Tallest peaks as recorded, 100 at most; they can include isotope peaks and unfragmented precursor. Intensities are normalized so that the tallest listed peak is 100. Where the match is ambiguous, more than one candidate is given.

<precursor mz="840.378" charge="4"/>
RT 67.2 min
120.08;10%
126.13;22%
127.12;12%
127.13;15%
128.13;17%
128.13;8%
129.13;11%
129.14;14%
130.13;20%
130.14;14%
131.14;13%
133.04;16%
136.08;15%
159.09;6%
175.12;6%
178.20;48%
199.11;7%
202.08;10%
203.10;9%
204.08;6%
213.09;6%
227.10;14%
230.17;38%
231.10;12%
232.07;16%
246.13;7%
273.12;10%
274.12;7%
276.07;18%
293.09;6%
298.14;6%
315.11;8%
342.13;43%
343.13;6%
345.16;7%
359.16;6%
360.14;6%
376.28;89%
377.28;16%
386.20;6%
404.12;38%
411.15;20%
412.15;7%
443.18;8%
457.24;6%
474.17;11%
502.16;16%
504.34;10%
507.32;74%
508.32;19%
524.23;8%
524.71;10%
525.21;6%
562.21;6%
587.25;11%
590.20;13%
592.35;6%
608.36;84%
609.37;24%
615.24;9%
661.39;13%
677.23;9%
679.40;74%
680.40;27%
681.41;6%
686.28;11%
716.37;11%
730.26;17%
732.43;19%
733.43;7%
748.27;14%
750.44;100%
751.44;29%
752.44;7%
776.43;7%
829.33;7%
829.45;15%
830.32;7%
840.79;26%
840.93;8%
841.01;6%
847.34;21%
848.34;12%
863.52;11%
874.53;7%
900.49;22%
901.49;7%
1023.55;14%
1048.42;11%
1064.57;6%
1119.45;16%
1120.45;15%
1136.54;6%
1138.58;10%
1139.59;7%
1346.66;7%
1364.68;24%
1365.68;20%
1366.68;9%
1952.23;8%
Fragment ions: y1 at 376.28, y2 at 507.32, y3 at 608.36, y4 at 679.40, y5 at 750.44, y6 at 863.52, y7 at 1023.55, y8 at 1138.58, y10 at 1364.68, b2 at 276.07, b3 at 404.12, b4 at 590.20, b5 at 677.23, b6 at 748.27, b7 at 847.34, b10 at 1048.42, b11 at 1119.45, y4-H2O at 661.39, y5-H2O at 732.43, y10-H2O at 1346.66, b6-H2O at 730.26, b7-H2O at 829.33, b7-NH3 at 830.32, a1 at 133.04, a4 at 562.21, int. TP at 199.11, int. SGG at 202.08, int. TE-CO at 203.10, int. AC(cam)-CO at 204.08, int. TE-H2O at 213.09, int. PE at 227.10, int. TE at 231.10, int. AC(cam) at 232.07, int. C(cam)I-CO at 246.13, int. SGGA at 273.12, int. C(cam)I at 274.12, int. PED at 342.13, int. WSA at 345.16, int. TEE at 360.14, int. TPED at 443.18, int. PEDC(cam) at 502.16, int. PEDC(cam)I at 615.24, int. PEDC(cam)IA at 686.28, immonium W at 159.09, intact tag at 230.17, tag reporter at 126.13, tag reporter at 127.12, tag reporter at 127.13, tag reporter at 128.13, tag reporter at 128.13, tag reporter at 129.13, tag reporter at 129.14, tag reporter at 130.13, tag reporter at 130.14, tag reporter at 131.14, int. PED M+1 at 343.13, y1 M+1 at 377.28, y2 M+1 at 508.32, y3 M+1 at 609.37, y4 M+1 at 680.40, y4 M+2 at 681.41, y5-H2O M+1 at 733.43, y5 M+1 at 751.44, y5 M+2 at 752.44, b7 M+1 at 848.34, b11 M+1 at 1120.45, y8 M+1 at 1139.59, y10 M+1 at 1365.68, y10 M+2 at 1366.68
Potential peptides: {"C(cam)DQWSAVSGGALAC(cam)ATEETPEDC(cam)IAATMK(tmt)": "very high"}
Mods: carbamidomethylation on C1, carbamidomethylation on C14, carbamidomethylation on C23 and a TMT 6/10/11-plex tag on K29 | Chemical formula: C135[13C]4H221N36[15N]O51S4 | Backbone bonds with an ion: 17 of 28 | Order taken from the database: C1-D2, S8-G10, L12-T19, P20-E21

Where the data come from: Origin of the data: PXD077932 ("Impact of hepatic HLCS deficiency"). Source species: Mus musculus. Conditions of this sample: run type: fraction series; material: liver; genotype: Hlcs floxed; time: 24 h fasted; tmt mix: eGFP-injected control and iCre-injected Hlcs liver knockout; fraction: 21. The proteins were cleaved with trypsin. Data were collected with HCD fragmentation on Orbitrap Fusion Lumos.